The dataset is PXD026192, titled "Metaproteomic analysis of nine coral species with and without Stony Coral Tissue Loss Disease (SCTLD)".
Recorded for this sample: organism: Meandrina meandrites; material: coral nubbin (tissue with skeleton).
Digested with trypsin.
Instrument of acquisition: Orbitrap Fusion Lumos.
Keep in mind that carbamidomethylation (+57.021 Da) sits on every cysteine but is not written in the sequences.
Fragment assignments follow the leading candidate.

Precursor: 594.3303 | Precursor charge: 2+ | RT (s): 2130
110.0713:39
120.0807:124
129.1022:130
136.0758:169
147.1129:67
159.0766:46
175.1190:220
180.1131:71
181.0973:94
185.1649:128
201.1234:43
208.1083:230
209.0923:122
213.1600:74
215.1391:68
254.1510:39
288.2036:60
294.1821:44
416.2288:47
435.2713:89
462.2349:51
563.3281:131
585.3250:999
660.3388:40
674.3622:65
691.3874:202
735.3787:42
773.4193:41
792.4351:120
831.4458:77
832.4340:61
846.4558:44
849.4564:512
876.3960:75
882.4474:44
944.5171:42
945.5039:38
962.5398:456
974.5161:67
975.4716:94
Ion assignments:
585.3250,precursor-H2O(2+)
849.4564,y_7
962.5398,y_8
208.1083,b_2-H2O
175.1190,y_1
691.3874,y_5
563.3281,y_4
120.0807,F immonium
209.0923,b_2-NH3
792.4351,y_6
435.2713,y_3
831.4458,y_7-H2O
674.3622,y_5-NH3
832.4340,y_7-NH3
288.2036,y_2
416.2288,y_7-H2O(2+)
159.0766,GT internal
882.4474,b_8-H2O
735.3787,b_7-H2O
Interpretation: QPIGTQQFIR (confidence 99%)
Modifications: none
Molecular formula: C53H86N16O15
Calculated monoisotopic mass: 1186.6459 Da
Mass error: +0.2 ppm
Bonds covered: 8 of 9
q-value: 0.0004
Observed mass: 1186.646 Da
Residues whose order the peaks leave open: Q1-P2